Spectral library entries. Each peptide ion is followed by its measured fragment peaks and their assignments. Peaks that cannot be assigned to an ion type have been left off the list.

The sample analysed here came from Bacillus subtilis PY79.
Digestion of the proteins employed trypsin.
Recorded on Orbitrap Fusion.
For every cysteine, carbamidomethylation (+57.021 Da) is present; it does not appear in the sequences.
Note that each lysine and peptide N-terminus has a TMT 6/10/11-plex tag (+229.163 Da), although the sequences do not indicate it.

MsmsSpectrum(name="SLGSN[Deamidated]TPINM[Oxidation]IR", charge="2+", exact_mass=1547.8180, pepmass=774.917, mz_array=np.array([175.119,230.171,317.203,325.188,402.293,430.288,487.309,546.346,574.342,689.369,695.422,742.919,762.421,772.406,790.417,796.470,860.468,911.497,972.558,1000.554,1055.549,1114.596,1168.635,1548.828]), intensity_array=np.array([17,38,27,8,8,12,11,6,14,76,16,61,6,9,37,100,7,8,6,8,10,8,7,8]), assignment=["y1","tag ion","b1","int. PIN","a2","b2","b3","a4","b4","b5","y6-CH4SO","precursor-CH4SO^2","a6","b6-H2O","b6","y7-CH4SO","y7","y8-CH4SO","a8","b8","y10-CH4SO","b9","y11-CH4SO","precursor"])
Confidence in the match: 99%